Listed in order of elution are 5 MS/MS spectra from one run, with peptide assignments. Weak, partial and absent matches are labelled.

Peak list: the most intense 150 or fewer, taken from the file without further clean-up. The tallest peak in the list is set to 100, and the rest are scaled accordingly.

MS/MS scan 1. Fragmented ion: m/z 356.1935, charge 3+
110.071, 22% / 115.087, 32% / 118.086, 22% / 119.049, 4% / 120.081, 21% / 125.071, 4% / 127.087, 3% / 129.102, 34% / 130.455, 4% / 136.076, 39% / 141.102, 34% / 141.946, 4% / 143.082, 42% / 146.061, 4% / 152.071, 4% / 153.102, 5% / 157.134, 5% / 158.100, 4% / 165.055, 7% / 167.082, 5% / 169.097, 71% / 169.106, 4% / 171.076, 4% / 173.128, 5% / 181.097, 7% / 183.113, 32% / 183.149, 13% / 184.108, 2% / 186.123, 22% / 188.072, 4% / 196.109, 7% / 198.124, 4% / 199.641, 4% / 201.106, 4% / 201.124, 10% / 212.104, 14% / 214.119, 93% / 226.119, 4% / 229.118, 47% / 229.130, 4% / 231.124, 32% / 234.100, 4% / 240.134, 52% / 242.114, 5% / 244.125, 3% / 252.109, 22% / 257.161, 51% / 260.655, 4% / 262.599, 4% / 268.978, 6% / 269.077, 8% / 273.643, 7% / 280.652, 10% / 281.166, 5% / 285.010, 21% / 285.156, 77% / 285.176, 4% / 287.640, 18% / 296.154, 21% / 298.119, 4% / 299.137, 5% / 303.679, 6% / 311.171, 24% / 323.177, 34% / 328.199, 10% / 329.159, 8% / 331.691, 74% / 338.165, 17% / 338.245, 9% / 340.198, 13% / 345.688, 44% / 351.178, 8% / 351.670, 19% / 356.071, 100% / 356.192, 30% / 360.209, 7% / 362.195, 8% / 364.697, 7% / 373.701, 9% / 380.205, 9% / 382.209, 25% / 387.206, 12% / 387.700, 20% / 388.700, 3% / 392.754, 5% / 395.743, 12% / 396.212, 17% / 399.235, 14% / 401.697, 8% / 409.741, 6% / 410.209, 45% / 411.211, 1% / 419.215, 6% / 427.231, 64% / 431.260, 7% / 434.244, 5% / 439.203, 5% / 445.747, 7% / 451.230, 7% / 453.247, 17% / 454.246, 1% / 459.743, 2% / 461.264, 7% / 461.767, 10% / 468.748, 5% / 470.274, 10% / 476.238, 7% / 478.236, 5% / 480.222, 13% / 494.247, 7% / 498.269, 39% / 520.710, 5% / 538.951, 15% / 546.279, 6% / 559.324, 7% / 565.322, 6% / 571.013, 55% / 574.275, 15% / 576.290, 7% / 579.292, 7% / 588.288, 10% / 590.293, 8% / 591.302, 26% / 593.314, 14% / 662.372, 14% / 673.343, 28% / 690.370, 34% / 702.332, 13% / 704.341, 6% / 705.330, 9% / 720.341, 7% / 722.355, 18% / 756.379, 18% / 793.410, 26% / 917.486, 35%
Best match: AAAAAAAAPERP
Confidence: favoured, 70%
Not ruled out: APRGPNASPTV - outside chance, 10%
Fragment assignments, taking the likeliest candidate: 143.082 (b2) | 214.119 (b3) | 285.156 (b4) | 427.231 (b6) | 498.269 (b7) | 125.071 (b2-H2O) | 196.109 (b3-H2O) | 115.087 (a2) | 186.123 (a3) | 257.161 (a4) | 399.235 (a6) | 470.274 (a7) | 356.192 (precursor 3+)

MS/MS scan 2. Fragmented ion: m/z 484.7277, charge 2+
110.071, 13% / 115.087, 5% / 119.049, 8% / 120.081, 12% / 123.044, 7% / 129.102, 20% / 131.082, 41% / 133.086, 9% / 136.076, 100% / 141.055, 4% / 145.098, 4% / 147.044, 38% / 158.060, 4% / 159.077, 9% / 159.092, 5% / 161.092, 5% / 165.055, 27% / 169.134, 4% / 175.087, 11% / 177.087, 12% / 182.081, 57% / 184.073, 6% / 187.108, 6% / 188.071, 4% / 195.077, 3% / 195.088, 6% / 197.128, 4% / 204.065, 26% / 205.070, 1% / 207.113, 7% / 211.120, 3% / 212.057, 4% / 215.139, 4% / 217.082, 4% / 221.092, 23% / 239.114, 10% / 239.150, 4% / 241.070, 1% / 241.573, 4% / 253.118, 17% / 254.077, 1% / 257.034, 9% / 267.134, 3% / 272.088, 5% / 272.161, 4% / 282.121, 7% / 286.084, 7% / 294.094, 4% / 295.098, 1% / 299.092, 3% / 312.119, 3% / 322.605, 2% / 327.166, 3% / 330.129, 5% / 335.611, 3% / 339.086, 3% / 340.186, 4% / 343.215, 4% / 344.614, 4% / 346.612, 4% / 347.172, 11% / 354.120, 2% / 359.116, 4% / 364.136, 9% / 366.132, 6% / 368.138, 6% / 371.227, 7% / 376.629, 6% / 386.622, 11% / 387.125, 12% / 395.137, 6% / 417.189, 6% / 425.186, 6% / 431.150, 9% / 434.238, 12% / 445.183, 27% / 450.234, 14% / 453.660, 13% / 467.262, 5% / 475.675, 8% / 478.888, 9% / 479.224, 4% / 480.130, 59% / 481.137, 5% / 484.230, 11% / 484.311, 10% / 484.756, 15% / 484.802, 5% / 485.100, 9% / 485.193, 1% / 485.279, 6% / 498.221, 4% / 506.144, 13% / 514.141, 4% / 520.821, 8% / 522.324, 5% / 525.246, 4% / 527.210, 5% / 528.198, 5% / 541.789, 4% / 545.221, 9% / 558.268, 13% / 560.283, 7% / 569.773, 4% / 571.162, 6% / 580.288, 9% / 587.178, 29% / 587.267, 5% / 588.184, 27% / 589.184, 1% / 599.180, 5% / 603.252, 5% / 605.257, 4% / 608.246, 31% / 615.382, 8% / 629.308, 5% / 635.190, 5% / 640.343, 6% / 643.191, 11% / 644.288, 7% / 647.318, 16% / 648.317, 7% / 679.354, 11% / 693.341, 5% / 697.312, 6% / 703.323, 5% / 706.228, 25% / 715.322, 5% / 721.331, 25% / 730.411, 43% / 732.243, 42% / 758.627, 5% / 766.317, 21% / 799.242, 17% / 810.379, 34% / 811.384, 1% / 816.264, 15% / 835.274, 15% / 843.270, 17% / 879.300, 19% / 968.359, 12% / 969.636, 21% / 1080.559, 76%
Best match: SAYSGHYIA
Confidence: probable, 90%
Elemental formula: C44H61N11O14
Monoisotopic mass: 967.4399 Da
Order not shown by the fragments: S1-A2, G5-H6, I8-A9
Fragment assignments: 560.283 (y5) | 647.318 (y6) | 810.379 (y7) | 159.077 (b2) | 603.252 (b6) | 766.317 (b7) | 629.308 (y6-H2O) | 131.082 (a2) | 110.071 (immonium H) | 136.076 (immonium Y) | 648.317 (y6 iso1) | 811.384 (y7 iso1)

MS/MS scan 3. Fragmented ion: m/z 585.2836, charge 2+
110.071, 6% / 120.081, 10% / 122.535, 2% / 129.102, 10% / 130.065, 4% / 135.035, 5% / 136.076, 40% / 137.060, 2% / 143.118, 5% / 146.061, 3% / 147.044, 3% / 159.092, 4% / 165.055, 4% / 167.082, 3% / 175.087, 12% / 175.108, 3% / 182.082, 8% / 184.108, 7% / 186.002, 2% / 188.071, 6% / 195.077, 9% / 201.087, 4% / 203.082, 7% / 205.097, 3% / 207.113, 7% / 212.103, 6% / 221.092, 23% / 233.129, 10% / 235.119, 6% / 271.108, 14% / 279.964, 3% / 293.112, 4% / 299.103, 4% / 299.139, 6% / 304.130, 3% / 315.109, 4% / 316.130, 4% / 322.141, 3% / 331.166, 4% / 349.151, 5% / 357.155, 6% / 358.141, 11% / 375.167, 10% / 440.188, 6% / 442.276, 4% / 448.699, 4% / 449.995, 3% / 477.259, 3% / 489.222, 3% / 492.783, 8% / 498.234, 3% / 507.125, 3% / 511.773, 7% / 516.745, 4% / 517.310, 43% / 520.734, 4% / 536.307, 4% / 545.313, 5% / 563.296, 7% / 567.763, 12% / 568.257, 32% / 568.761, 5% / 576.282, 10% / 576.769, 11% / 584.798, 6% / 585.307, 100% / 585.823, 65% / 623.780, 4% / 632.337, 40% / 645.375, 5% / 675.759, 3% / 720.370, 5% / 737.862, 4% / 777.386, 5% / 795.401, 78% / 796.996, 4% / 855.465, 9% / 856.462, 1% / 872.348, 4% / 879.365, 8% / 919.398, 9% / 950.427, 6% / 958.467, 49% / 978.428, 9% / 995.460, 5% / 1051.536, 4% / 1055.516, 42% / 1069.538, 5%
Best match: NPYYDSRVVG
Confidence: secure, 98%
Elemental formula: C52H76N14O17
Monoisotopic mass: 1168.5513 Da
Order not shown by the fragments: S6-R7, V9-G10
Fragment assignments: 175.108 (y2) | 517.310 (y5) | 632.337 (y6) | 795.401 (y7) | 958.467 (y8) | 1055.516 (y9) | 212.103 (b2) | 375.167 (b3) | 448.699 (b7 2+) | 995.460 (b8) | 498.234 (b8 2+) | 777.386 (y7-H2O) | 195.077 (b2-NH3) | 357.155 (b3-H2O) | 358.141 (b3-NH3) | 879.365 (b7-NH3) | 440.188 (b7-NH3 2+) | 978.428 (b8-NH3) | 184.108 (a2) | 576.282 (precursor-H2O 2+) | 576.769 (precursor-NH3 2+) | 442.276 (int SRVV) | 136.076 (immonium Y)

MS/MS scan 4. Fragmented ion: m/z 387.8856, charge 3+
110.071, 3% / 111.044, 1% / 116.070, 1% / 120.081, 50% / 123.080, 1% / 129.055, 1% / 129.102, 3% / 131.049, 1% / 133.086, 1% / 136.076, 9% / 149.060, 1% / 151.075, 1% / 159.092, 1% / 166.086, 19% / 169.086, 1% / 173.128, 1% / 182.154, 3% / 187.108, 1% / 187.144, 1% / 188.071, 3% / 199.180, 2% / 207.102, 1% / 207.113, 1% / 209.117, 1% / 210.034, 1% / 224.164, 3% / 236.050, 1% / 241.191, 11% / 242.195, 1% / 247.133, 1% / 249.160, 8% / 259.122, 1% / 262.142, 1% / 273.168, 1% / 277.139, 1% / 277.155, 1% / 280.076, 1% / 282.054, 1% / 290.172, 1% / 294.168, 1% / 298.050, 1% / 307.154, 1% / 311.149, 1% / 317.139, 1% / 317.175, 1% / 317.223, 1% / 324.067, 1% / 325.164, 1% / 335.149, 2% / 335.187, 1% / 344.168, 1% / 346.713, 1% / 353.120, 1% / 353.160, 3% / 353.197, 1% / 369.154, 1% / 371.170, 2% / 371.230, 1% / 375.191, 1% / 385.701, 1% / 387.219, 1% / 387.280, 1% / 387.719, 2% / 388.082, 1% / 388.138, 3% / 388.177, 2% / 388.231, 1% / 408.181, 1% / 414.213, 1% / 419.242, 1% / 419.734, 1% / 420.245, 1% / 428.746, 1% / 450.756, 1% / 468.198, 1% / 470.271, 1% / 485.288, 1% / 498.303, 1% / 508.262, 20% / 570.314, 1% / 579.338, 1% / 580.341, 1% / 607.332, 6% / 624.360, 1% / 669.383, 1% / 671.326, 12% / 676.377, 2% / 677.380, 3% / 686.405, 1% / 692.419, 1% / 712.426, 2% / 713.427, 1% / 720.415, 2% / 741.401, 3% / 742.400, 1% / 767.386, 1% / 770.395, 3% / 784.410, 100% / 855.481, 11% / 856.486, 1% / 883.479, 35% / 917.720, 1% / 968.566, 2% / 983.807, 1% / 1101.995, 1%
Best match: LYHRVDVIF
Confidence: secure, 99%
Elemental formula: C56H84N14O13
Monoisotopic mass: 1160.6342 Da
Order not shown by the fragments: L1-Y2
Fragment assignments: 166.086 (y1) | 277.155 (b2) | 414.213 (b3) | 570.314 (b4) | 669.383 (b5) | 784.410 (b6) | 883.479 (b7) | 767.386 (b6-NH3) | 249.160 (a2) | 855.481 (a7) | 294.168 (int HR) | 470.271 (int RVDV) | 508.262 (int HRVD) | 110.071 (immonium H) | 120.081 (immonium F) | 136.076 (immonium Y) | 856.486 (a7 iso1)

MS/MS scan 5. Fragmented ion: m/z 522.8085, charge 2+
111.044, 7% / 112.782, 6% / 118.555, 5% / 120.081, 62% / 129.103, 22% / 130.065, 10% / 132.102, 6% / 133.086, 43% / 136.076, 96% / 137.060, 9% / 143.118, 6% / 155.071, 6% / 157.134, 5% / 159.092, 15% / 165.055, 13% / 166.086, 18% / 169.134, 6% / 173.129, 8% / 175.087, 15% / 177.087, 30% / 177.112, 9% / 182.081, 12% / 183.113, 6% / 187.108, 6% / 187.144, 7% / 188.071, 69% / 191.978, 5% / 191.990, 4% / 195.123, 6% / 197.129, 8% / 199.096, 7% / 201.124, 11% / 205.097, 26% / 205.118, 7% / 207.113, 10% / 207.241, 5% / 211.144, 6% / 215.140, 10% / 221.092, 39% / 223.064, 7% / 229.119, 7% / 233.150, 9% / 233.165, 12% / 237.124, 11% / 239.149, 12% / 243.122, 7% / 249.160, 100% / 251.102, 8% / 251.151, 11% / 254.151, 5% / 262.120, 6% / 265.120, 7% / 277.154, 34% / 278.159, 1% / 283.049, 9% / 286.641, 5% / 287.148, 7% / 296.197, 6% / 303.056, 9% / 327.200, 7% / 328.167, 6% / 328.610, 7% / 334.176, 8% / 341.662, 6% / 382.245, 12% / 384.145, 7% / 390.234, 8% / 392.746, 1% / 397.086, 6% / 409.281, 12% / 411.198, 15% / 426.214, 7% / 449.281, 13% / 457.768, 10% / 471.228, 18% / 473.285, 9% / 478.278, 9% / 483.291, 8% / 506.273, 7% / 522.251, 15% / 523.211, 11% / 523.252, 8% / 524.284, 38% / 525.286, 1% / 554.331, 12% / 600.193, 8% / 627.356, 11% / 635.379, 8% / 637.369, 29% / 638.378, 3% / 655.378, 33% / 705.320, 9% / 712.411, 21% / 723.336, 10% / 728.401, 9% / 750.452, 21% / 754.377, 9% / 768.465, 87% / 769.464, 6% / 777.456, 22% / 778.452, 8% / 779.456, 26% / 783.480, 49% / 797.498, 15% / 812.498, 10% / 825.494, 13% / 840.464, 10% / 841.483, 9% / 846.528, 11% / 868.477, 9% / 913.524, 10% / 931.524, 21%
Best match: LYLTATHLL
Confidence: favoured, 80%
Not ruled out: LYLTATHLI - outside chance, 15%
Fragment assignments, taking the likeliest candidate: 132.102 (y1) | 382.245 (y3) | 483.291 (y4) | 554.331 (y5) | 655.378 (y6) | 768.465 (y7) | 931.524 (y8) | 277.154 (b2) | 637.369 (y6-H2O) | 750.452 (y7-H2O) | 249.160 (a2) | 411.198 (int TATH) | 136.076 (immonium Y) | 278.159 (b2 iso1) | 638.378 (y6-H2O iso1) | 769.464 (y7 iso1)

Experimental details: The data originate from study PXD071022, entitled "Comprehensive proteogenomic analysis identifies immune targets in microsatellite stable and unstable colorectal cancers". Sample source (organism): Homo sapiens. Sample conditions: material: primary tumor tissue (colon); clinical group: colorectal adenocarcinoma; extract: HLA class I peptides (W6/32 immunoprecipitation). No protease was used to prepare these peptides. MS/MS acquired on Orbitrap Ascend.